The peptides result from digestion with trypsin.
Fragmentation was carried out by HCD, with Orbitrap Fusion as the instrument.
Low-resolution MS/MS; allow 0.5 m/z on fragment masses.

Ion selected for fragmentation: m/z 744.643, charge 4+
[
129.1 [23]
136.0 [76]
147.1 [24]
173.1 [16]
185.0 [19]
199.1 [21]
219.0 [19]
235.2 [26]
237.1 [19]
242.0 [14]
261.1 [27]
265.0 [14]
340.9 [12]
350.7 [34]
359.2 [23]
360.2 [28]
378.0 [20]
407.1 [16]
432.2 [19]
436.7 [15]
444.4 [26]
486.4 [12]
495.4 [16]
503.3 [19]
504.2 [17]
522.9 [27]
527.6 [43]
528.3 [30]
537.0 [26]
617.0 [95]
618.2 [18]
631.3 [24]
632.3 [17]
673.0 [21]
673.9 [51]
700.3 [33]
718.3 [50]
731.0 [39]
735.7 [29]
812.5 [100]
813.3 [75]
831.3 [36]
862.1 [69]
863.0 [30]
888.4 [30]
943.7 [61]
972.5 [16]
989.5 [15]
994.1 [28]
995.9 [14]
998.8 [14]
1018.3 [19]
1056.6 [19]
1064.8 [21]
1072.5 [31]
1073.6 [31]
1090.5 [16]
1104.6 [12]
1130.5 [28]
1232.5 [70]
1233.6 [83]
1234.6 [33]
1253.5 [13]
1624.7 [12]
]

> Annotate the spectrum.
m/z 129.1: a1+ or y1-H2O+
m/z 136.0: imm(Y)
m/z 147.1: y1+
m/z 242.0: y2-H2O+
m/z 432.2: b3+
m/z 444.4: y4+ or b8++
m/z 495.4: b9++
m/z 503.3: b4+
m/z 617.0: y10++
m/z 631.3: b5+
m/z 700.3: b6-H2O+
m/z 718.3: b6+
m/z 731.0: y12++
m/z 812.5: y13++
m/z 831.3: b7+
m/z 862.1: y14++
m/z 888.4: b8+
m/z 943.7: y15++
m/z 972.5: b9-NH3+
m/z 989.5: b9+
m/z 994.1: y16++
m/z 1090.5: b10+
m/z 1232.5: y10+
m/z 1253.5: b11+

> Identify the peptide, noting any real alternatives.
RFQAQSLGTTYVYDIPEMFRQALIK (prob. 99%)

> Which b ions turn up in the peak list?
b3, b4, b5, b6, b7, b8, b9, b10 and b11.

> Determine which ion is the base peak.
The signal at m/z 812.5 corresponds to y13++, namely the last 13 residues (YDIPEMFRQALIK), charge 2+.

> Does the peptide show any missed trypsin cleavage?
2 skipped, after R1 and R20.

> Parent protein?
acetyl-CoA carboxylase (acaca.S, A0A1L8H7I7), residues 1589 to 1613; number of other genes with the same peptide: 2.